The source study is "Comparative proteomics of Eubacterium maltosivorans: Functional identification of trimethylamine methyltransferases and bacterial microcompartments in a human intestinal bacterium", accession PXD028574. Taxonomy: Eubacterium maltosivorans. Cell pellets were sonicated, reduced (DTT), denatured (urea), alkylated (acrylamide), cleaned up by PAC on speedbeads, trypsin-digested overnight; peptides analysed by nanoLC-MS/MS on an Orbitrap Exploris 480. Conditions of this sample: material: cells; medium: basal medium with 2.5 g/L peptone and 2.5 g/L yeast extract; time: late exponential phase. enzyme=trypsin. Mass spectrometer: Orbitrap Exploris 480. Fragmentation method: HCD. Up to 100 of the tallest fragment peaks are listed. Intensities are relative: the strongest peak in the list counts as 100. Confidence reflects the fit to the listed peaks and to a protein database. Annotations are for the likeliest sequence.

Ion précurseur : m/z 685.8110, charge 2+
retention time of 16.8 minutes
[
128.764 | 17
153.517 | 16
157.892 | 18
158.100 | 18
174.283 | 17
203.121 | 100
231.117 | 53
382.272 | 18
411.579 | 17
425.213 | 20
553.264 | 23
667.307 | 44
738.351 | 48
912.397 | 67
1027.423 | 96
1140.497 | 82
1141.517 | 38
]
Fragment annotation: 425.213 (y_3), 553.264 (y_5), 667.307 (y_6), 738.351 (y_7), 912.397 (y_8), 1027.423 (y_9), 1140.497 (y_10), 231.117 (b_2), 203.121 (a_2)
Likeliest peptide: MVLDC(pam)ANGASYR (0.90)
PTMs: propionamide on C5 | Intensity explained: 77% | Bond coverage: 7 of 11 | From protein: Phosphoglucosamine mutase (glmM, A0A4P9C6U3) | Residues: 172-183 | Taxon: Eubacterium maltosivorans | Order not shown by the fragments: M1-V2, G8-A9, S10-R12